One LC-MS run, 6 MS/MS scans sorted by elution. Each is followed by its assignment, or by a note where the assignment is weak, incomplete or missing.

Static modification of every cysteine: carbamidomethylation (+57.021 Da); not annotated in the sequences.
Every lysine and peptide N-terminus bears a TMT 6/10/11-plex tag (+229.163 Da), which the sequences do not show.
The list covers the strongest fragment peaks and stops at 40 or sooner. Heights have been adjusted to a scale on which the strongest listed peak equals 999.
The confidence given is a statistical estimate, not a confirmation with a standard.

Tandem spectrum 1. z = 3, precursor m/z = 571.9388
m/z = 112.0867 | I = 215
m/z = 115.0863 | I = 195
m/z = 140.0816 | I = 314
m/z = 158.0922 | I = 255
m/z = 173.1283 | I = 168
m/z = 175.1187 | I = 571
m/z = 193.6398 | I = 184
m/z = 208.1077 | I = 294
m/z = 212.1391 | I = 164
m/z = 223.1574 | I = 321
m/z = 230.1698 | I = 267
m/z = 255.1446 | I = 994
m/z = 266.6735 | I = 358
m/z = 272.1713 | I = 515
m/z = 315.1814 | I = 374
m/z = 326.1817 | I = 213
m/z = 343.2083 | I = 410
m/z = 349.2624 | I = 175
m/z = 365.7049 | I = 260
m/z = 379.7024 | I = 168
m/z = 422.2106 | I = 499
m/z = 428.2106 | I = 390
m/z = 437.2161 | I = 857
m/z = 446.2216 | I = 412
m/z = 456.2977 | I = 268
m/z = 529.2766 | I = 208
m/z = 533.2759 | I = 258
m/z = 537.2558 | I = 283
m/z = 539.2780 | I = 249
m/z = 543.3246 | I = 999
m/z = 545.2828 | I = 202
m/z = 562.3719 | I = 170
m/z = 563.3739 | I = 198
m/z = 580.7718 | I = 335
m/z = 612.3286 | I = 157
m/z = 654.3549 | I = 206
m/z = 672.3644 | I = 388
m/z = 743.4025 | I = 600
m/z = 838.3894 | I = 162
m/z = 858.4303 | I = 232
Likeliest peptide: RSSS(ph)EDAESLAPR, 0.75; else RSS(ph)SEDAESLAPR, 0.15; else RS(ph)SSEDAESLAPR, 0.05
Localization is not certain.
Ion assignments for the leading candidate:
m/z = 112.0867 | I = 215 | ion = imm R-17
m/z = 115.0863 | I = 195 | ion = ?
m/z = 140.0816 | I = 314 | ion = ?
m/z = 158.0922 | I = 255 | ion = y1-17
m/z = 173.1283 | I = 168 | ion = ?
m/z = 175.1187 | I = 571 | ion = y1
m/z = 193.6398 | I = 184 | ion = b1(2+)
m/z = 208.1077 | I = 294 | ion = ?
m/z = 212.1391 | I = 164 | ion = ?
m/z = 223.1574 | I = 321 | ion = ?
m/z = 230.1698 | I = 267 | ion = intact tag
m/z = 255.1446 | I = 994 | ion = y2-17
m/z = 266.6735 | I = 358 | ion = ?
m/z = 272.1713 | I = 515 | ion = y2
m/z = 315.1814 | I = 374 | ion = b4-98(2+)
m/z = 326.1817 | I = 213 | ion = y3-17
m/z = 343.2083 | I = 410 | ion = y3
m/z = 349.2624 | I = 175 | ion = ?
m/z = 365.7049 | I = 260 | ion = ?
m/z = 379.7024 | I = 168 | ion = b5-98(2+)
m/z = 422.2106 | I = 499 | ion = ?
m/z = 428.2106 | I = 390 | ion = ?
m/z = 437.2161 | I = 857 | ion = b6-98(2+)
m/z = 446.2216 | I = 412 | ion = ?
m/z = 456.2977 | I = 268 | ion = ?
m/z = 529.2766 | I = 208 | ion = ?
m/z = 533.2759 | I = 258 | ion = ?
m/z = 537.2558 | I = 283 | ion = b8-98(2+)
m/z = 539.2780 | I = 249 | ion = precursor-98(3+)
m/z = 543.3246 | I = 999 | ion = y5
m/z = 545.2828 | I = 202 | ion = ?
m/z = 562.3719 | I = 170 | ion = ?
m/z = 563.3739 | I = 198 | ion = ?
m/z = 580.7718 | I = 335 | ion = b9-98(2+)
m/z = 612.3286 | I = 157 | ion = ?
m/z = 654.3549 | I = 206 | ion = y6-18
m/z = 672.3644 | I = 388 | ion = y6
m/z = 743.4025 | I = 600 | ion = y7
m/z = 838.3894 | I = 162 | ion = ?
m/z = 858.4303 | I = 232 | ion = y8

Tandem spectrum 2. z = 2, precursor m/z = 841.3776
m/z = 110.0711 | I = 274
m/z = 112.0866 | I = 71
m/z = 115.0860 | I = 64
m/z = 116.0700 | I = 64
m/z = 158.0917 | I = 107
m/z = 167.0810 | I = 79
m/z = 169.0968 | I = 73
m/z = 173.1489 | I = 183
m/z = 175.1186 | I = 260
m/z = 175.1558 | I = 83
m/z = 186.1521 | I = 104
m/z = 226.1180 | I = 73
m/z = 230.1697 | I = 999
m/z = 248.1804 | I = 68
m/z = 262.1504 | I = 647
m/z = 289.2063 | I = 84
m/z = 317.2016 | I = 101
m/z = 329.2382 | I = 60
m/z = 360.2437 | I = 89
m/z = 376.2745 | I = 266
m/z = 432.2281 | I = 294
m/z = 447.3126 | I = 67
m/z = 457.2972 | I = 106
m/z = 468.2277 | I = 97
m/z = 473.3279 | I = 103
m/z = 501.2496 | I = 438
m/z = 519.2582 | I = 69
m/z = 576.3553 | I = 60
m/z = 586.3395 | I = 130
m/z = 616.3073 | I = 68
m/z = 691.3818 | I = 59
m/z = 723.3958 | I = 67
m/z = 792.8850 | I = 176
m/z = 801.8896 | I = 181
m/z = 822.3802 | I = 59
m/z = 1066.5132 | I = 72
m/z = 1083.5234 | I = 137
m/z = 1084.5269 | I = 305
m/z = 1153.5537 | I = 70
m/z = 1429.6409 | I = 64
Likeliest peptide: SDS(ph)PPLCPAADSR, 0.99
Error: +1.5 ppm
Ion assignments:
m/z = 110.0711 | I = 274 | ion = ?
m/z = 112.0866 | I = 71 | ion = imm R-17
m/z = 115.0860 | I = 64 | ion = ?
m/z = 116.0700 | I = 64 | ion = ?
m/z = 158.0917 | I = 107 | ion = y1-17
m/z = 167.0810 | I = 79 | ion = ?
m/z = 169.0968 | I = 73 | ion = ?
m/z = 173.1489 | I = 183 | ion = ?
m/z = 175.1186 | I = 260 | ion = y1
m/z = 175.1558 | I = 83 | ion = ?
m/z = 186.1521 | I = 104 | ion = ?
m/z = 226.1180 | I = 73 | ion = ?
m/z = 230.1697 | I = 999 | ion = intact tag
m/z = 248.1804 | I = 68 | ion = ?
m/z = 262.1504 | I = 647 | ion = y2
m/z = 289.2063 | I = 84 | ion = a1
m/z = 317.2016 | I = 101 | ion = b1
m/z = 329.2382 | I = 60 | ion = ?
m/z = 360.2437 | I = 89 | ion = ?
m/z = 376.2745 | I = 266 | ion = ?
m/z = 432.2281 | I = 294 | ion = b2
m/z = 447.3126 | I = 67 | ion = ?
m/z = 457.2972 | I = 106 | ion = ?
m/z = 468.2277 | I = 97 | ion = int(PPLC)
m/z = 473.3279 | I = 103 | ion = ?
m/z = 501.2496 | I = 438 | ion = b3-98
m/z = 519.2582 | I = 69 | ion = ?
m/z = 576.3553 | I = 60 | ion = ?
m/z = 586.3395 | I = 130 | ion = ?
m/z = 616.3073 | I = 68 | ion = y6
m/z = 691.3818 | I = 59 | ion = ?
m/z = 723.3958 | I = 67 | ion = ?
m/z = 792.8850 | I = 176 | ion = ?
m/z = 801.8896 | I = 181 | ion = ?
m/z = 822.3802 | I = 59 | ion = ?
m/z = 1066.5132 | I = 72 | ion = ?
m/z = 1083.5234 | I = 137 | ion = y10
m/z = 1084.5269 | I = 305 | ion = ?
m/z = 1153.5537 | I = 70 | ion = ?
m/z = 1429.6409 | I = 64 | ion = ?

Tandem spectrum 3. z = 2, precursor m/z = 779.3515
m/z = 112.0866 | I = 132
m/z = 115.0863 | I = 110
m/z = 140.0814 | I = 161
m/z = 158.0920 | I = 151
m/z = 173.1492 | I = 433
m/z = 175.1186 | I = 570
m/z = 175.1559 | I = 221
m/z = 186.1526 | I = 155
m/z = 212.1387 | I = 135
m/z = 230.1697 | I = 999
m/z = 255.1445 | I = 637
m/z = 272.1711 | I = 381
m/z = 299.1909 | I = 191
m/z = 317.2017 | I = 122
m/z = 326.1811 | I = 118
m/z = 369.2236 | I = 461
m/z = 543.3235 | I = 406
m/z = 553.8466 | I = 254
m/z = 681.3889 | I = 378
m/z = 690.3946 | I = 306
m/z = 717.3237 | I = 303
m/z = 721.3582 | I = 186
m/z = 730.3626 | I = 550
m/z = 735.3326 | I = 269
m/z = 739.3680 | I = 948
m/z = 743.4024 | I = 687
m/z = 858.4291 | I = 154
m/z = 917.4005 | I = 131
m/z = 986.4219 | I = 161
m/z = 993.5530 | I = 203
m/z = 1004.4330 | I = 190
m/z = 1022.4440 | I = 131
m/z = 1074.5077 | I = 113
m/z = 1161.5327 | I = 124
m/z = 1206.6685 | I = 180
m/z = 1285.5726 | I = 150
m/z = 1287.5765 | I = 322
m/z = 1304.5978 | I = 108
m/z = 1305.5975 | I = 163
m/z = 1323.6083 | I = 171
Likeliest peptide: S(ph)SSEDAESLAPR, 0.85; else SS(ph)SEDAESLAPR, 0.10
Localization is not certain.
Error: -2.4 ppm
Ion assignments for the leading candidate:
m/z = 112.0866 | I = 132 | ion = imm R-17
m/z = 115.0863 | I = 110 | ion = ?
m/z = 140.0814 | I = 161 | ion = ?
m/z = 158.0920 | I = 151 | ion = y1-17
m/z = 173.1492 | I = 433 | ion = ?
m/z = 175.1186 | I = 570 | ion = y1
m/z = 175.1559 | I = 221 | ion = ?
m/z = 186.1526 | I = 155 | ion = ?
m/z = 212.1387 | I = 135 | ion = ?
m/z = 230.1697 | I = 999 | ion = intact tag
m/z = 255.1445 | I = 637 | ion = y2-17
m/z = 272.1711 | I = 381 | ion = y2
m/z = 299.1909 | I = 191 | ion = ?
m/z = 317.2017 | I = 122 | ion = ?
m/z = 326.1811 | I = 118 | ion = y3-17
m/z = 369.2236 | I = 461 | ion = ?
m/z = 543.3235 | I = 406 | ion = y5
m/z = 553.8466 | I = 254 | ion = ?
m/z = 681.3889 | I = 378 | ion = ?
m/z = 690.3946 | I = 306 | ion = ?
m/z = 717.3237 | I = 303 | ion = b5-98
m/z = 721.3582 | I = 186 | ion = ?
m/z = 730.3626 | I = 550 | ion = precursor-98(2+)
m/z = 735.3326 | I = 269 | ion = ?
m/z = 739.3680 | I = 948 | ion = ?
m/z = 743.4024 | I = 687 | ion = y7
m/z = 858.4291 | I = 154 | ion = y8
m/z = 917.4005 | I = 131 | ion = b7-98
m/z = 986.4219 | I = 161 | ion = ?
m/z = 993.5530 | I = 203 | ion = ?
m/z = 1004.4330 | I = 190 | ion = b8-98
m/z = 1022.4440 | I = 131 | ion = ?
m/z = 1074.5077 | I = 113 | ion = y10
m/z = 1161.5327 | I = 124 | ion = y11
m/z = 1206.6685 | I = 180 | ion = ?
m/z = 1285.5726 | I = 150 | ion = ?
m/z = 1287.5765 | I = 322 | ion = ?
m/z = 1304.5978 | I = 108 | ion = ?
m/z = 1305.5975 | I = 163 | ion = ?
m/z = 1323.6083 | I = 171 | ion = ?

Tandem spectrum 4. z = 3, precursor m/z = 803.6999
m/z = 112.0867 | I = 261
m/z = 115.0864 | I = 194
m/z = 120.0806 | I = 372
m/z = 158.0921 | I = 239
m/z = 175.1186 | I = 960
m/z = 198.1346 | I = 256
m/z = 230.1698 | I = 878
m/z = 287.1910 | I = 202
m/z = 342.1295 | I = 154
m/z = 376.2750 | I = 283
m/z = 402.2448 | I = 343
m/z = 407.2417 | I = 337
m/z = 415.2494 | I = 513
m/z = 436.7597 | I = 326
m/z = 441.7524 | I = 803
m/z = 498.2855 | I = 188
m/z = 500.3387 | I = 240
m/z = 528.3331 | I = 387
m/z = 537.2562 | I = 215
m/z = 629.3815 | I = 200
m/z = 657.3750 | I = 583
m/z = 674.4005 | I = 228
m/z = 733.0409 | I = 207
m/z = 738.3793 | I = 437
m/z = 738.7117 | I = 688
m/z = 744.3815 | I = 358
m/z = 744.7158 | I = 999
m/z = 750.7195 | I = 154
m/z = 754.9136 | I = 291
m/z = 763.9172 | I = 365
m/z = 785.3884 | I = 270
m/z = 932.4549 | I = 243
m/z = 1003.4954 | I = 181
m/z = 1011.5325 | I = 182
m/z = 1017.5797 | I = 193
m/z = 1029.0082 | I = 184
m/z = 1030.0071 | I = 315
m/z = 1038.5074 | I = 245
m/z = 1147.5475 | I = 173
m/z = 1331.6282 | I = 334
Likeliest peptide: GQLERS(ph)PSGSAFGS(ph)QENLR, 0.99
Error: +2.2 ppm
Ion assignments:
m/z = 112.0867 | I = 261 | ion = imm R-17
m/z = 115.0864 | I = 194 | ion = ?
m/z = 120.0806 | I = 372 | ion = imm F
m/z = 158.0921 | I = 239 | ion = y1-17
m/z = 175.1186 | I = 960 | ion = y1
m/z = 198.1346 | I = 256 | ion = ?
m/z = 230.1698 | I = 878 | ion = intact tag
m/z = 287.1910 | I = 202 | ion = b1
m/z = 342.1295 | I = 154 | ion = ?
m/z = 376.2750 | I = 283 | ion = ?
m/z = 402.2448 | I = 343 | ion = y3
m/z = 407.2417 | I = 337 | ion = b5(2+)
m/z = 415.2494 | I = 513 | ion = b2
m/z = 436.7597 | I = 326 | ion = ?
m/z = 441.7524 | I = 803 | ion = b6-98(2+)
m/z = 498.2855 | I = 188 | ion = ?
m/z = 500.3387 | I = 240 | ion = a3
m/z = 528.3331 | I = 387 | ion = b3
m/z = 537.2562 | I = 215 | ion = ?
m/z = 629.3815 | I = 200 | ion = a4
m/z = 657.3750 | I = 583 | ion = b4
m/z = 674.4005 | I = 228 | ion = ?
m/z = 733.0409 | I = 207 | ion = ?
m/z = 738.3793 | I = 437 | ion = ?
m/z = 738.7117 | I = 688 | ion = ?
m/z = 744.3815 | I = 358 | ion = ?
m/z = 744.7158 | I = 999 | ion = ?
m/z = 750.7195 | I = 154 | ion = ?
m/z = 754.9136 | I = 291 | ion = ?
m/z = 763.9172 | I = 365 | ion = ?
m/z = 785.3884 | I = 270 | ion = y7-98
m/z = 932.4549 | I = 243 | ion = y8-98
m/z = 1003.4954 | I = 181 | ion = y9-98
m/z = 1011.5325 | I = 182 | ion = ?
m/z = 1017.5797 | I = 193 | ion = ?
m/z = 1029.0082 | I = 184 | ion = ?
m/z = 1030.0071 | I = 315 | ion = ?
m/z = 1038.5074 | I = 245 | ion = ?
m/z = 1147.5475 | I = 173 | ion = ?
m/z = 1331.6282 | I = 334 | ion = y13-98

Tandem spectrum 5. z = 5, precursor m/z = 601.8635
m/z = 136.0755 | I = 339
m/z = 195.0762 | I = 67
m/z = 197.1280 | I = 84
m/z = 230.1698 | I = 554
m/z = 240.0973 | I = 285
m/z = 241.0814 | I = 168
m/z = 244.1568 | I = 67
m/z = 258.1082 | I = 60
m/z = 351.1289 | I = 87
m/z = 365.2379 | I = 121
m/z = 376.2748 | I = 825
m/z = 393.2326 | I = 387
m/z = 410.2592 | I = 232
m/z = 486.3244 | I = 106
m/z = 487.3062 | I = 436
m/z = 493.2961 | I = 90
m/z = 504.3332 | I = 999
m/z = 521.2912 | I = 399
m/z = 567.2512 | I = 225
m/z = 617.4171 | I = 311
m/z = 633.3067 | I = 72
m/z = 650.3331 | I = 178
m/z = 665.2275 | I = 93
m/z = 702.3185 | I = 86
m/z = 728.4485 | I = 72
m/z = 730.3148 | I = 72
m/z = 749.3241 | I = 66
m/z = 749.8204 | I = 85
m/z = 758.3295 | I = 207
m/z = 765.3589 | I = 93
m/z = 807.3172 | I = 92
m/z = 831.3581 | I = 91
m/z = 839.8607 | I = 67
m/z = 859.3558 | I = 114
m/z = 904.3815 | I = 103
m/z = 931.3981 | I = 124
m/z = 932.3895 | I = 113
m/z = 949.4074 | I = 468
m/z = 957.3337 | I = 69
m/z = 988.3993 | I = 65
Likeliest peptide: YQEDS(ph)DPERS(ph)DYEEQQLQK, 0.90; else YQEDS(ph)DPERSDY(ph)EEQQLQK, 0.05
Localization is not certain.
Error: +1.0 ppm
Ion assignments for the leading candidate:
m/z = 136.0755 | I = 339 | ion = imm Y
m/z = 195.0762 | I = 67 | ion = ?
m/z = 197.1280 | I = 84 | ion = ?
m/z = 230.1698 | I = 554 | ion = intact tag
m/z = 240.0973 | I = 285 | ion = int(QE-18)
m/z = 241.0814 | I = 168 | ion = ?
m/z = 244.1568 | I = 67 | ion = y2-17(2+)
m/z = 258.1082 | I = 60 | ion = int(QE)
m/z = 351.1289 | I = 87 | ion = ?
m/z = 365.2379 | I = 121 | ion = a1
m/z = 376.2748 | I = 825 | ion = y1
m/z = 393.2326 | I = 387 | ion = b1
m/z = 410.2592 | I = 232 | ion = ?
m/z = 486.3244 | I = 106 | ion = y2-18
m/z = 487.3062 | I = 436 | ion = y2-17
m/z = 493.2961 | I = 90 | ion = a2
m/z = 504.3332 | I = 999 | ion = y2
m/z = 521.2912 | I = 399 | ion = b2
m/z = 567.2512 | I = 225 | ion = ?
m/z = 617.4171 | I = 311 | ion = y3
m/z = 633.3067 | I = 72 | ion = b3-17
m/z = 650.3331 | I = 178 | ion = b3
m/z = 665.2275 | I = 93 | ion = int(PERS(ph)D)
m/z = 702.3185 | I = 86 | ion = ?
m/z = 728.4485 | I = 72 | ion = y4-17
m/z = 730.3148 | I = 72 | ion = ?
m/z = 749.3241 | I = 66 | ion = ?
m/z = 749.8204 | I = 85 | ion = ?
m/z = 758.3295 | I = 207 | ion = ?
m/z = 765.3589 | I = 93 | ion = b4
m/z = 807.3172 | I = 92 | ion = b11-98(2+)
m/z = 831.3581 | I = 91 | ion = ?
m/z = 839.8607 | I = 67 | ion = ?
m/z = 859.3558 | I = 114 | ion = ?
m/z = 904.3815 | I = 103 | ion = ?
m/z = 931.3981 | I = 124 | ion = ?
m/z = 932.3895 | I = 113 | ion = ?
m/z = 949.4074 | I = 468 | ion = b6-98
m/z = 957.3337 | I = 69 | ion = ?
m/z = 988.3993 | I = 65 | ion = ?

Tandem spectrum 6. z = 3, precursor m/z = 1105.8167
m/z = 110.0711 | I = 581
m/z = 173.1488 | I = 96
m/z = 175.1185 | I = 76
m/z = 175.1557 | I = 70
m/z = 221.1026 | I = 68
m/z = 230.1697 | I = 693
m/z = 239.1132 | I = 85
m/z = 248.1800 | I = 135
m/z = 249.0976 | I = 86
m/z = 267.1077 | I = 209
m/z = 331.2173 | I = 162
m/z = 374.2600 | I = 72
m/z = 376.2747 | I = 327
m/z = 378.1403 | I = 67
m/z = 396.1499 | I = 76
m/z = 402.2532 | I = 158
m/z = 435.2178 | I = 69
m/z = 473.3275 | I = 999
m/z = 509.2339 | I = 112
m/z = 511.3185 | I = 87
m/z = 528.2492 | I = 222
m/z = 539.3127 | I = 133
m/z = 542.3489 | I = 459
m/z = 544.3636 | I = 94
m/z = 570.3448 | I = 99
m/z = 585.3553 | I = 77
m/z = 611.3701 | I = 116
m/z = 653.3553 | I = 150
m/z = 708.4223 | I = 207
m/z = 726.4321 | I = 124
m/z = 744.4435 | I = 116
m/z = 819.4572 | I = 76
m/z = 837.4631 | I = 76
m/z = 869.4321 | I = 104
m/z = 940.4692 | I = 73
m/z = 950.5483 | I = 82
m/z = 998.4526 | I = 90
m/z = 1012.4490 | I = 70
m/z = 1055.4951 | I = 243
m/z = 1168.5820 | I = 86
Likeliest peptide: TAHNSEADLEES(ph)FNEHELEPSS(ph)PK, 0.95
Error: -4.2 ppm
Ion assignments:
m/z = 110.0711 | I = 581 | ion = imm H
m/z = 173.1488 | I = 96 | ion = ?
m/z = 175.1185 | I = 76 | ion = ?
m/z = 175.1557 | I = 70 | ion = ?
m/z = 221.1026 | I = 68 | ion = ?
m/z = 230.1697 | I = 693 | ion = intact tag
m/z = 239.1132 | I = 85 | ion = int(EH-28)
m/z = 248.1800 | I = 135 | ion = ?
m/z = 249.0976 | I = 86 | ion = int(EH-18)
m/z = 267.1077 | I = 209 | ion = int(EH)
m/z = 331.2173 | I = 162 | ion = b1
m/z = 374.2600 | I = 72 | ion = a2
m/z = 376.2747 | I = 327 | ion = y1
m/z = 378.1403 | I = 67 | ion = int(EHE-18)
m/z = 396.1499 | I = 76 | ion = int(EHE)
m/z = 402.2532 | I = 158 | ion = b2
m/z = 435.2178 | I = 69 | ion = b6(2+)
m/z = 473.3275 | I = 999 | ion = y2
m/z = 509.2339 | I = 112 | ion = int(EHEL)
m/z = 511.3185 | I = 87 | ion = a3
m/z = 528.2492 | I = 222 | ion = b8(2+)
m/z = 539.3127 | I = 133 | ion = b3
m/z = 542.3489 | I = 459 | ion = y3-98
m/z = 544.3636 | I = 94 | ion = ?
m/z = 570.3448 | I = 99 | ion = ?
m/z = 585.3553 | I = 77 | ion = ?
m/z = 611.3701 | I = 116 | ion = ?
m/z = 653.3553 | I = 150 | ion = b4
m/z = 708.4223 | I = 207 | ion = ?
m/z = 726.4321 | I = 124 | ion = y5-98
m/z = 744.4435 | I = 116 | ion = ?
m/z = 819.4572 | I = 76 | ion = ?
m/z = 837.4631 | I = 76 | ion = ?
m/z = 869.4321 | I = 104 | ion = b6
m/z = 940.4692 | I = 73 | ion = b7
m/z = 950.5483 | I = 82 | ion = ?
m/z = 998.4526 | I = 90 | ion = ?
m/z = 1012.4490 | I = 70 | ion = ?
m/z = 1055.4951 | I = 243 | ion = b8
m/z = 1168.5820 | I = 86 | ion = b9

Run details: The material is from Homo sapiens. Sample conditions: strain: KKU-055; material: biliary tract cancer cells; extract: IMAC phosphopeptide enrichment. The digest was prepared with trypsin. Instrument | Q Exactive.